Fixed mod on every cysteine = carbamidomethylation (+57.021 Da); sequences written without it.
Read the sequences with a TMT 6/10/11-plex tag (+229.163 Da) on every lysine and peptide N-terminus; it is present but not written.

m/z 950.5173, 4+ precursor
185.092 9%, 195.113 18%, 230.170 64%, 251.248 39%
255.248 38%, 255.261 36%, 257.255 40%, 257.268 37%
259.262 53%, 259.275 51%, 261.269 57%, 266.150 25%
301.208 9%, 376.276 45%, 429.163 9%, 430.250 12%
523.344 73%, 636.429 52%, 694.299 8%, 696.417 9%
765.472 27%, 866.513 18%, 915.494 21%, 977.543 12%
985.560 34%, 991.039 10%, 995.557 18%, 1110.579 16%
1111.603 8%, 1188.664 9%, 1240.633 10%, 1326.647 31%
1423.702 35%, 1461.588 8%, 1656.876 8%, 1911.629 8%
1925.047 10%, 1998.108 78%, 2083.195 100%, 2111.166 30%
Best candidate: AEGLSLDKDRPPPYIPPAPSEDETEIFK
Probability: 99%
Other contenders: none close
Modified residues: only the fixed ones | Chemical formula: C164[13C]12H275N36[15N]3O53 | Theoretical neutral mass: 3798.0336 Da | Mass error: +1.7 ppm | Intensity explained: 62% | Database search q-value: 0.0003
Interpreted peaks:
- a15, 2083.195
- b14, 1998.108
- y2, 523.344
- whole tag, 230.170
- y3, 636.429
- y1, 376.276
- y10, 1423.702
- y9, 1326.647
- b15, 2111.166
- y4, 765.472
- internal PPA, 266.150
- b7, 915.494
- internal PP, 195.113
- y6, 995.557
- y5, 866.513
- y7, 1110.579
- b2, 430.250
- y6-H2O, 977.543
- b14-NH3 2+, 991.039
- b18 2+, 1188.664
- internal PSED, 429.163
- internal PS, 185.092
- b1, 301.208
- y25 2+, 1656.876

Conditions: organism=Mytilus galloprovincialis. Peptides were generated by digestion with trypsin. The measurements were made on LTQ Orbitrap Elite.